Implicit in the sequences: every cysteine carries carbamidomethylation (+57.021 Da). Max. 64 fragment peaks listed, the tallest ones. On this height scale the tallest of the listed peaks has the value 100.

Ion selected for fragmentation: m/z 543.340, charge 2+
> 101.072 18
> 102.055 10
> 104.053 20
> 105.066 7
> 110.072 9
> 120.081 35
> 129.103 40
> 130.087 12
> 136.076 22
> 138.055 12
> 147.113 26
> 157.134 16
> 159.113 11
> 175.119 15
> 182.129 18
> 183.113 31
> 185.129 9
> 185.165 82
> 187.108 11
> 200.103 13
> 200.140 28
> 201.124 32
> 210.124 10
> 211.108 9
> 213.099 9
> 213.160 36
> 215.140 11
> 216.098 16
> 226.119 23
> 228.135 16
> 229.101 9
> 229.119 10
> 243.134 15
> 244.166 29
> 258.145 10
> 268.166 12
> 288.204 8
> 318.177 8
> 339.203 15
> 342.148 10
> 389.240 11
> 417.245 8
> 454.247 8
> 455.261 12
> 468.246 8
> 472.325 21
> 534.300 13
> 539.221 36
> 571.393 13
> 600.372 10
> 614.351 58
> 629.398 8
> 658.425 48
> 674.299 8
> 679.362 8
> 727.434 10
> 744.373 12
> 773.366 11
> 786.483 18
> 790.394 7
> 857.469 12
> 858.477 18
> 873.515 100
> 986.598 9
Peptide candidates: {"VISQSVAILR": "99%"}
Modified residues: none | Elemental formula: C48H88N14O14 | Explained intensity: 36% | Cleavages seen: 8 of 9 | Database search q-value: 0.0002 | From protein: Hematopoietic prostaglandin D synthase-like isoform X1 (LOC116306881, A0A6P8J0A8) | Precursor neutral mass: 1084.665 Da | Order not fixed by the main ion series: A7-I8
Assignments: 175.12: y1, 288.20: y2, 472.33: y4, 571.39: y5, 658.43: y6, 786.48: y7, 873.52: y8, 986.60: y9, 213.16: b2, 614.35: b6, 185.17: a2, 258.15: internal-SVA, 101.07: imm Q

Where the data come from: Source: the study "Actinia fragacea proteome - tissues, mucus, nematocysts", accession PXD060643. The sample material stems from Actinia fragacea. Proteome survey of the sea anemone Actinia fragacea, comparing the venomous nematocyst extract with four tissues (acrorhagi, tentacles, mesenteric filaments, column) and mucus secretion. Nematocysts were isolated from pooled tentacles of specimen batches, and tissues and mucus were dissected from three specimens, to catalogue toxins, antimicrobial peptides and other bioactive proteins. Protein digestion was performed with trypsin. The mass spectrometer used was Q Exactive HF, with HCD as the fragmentation method.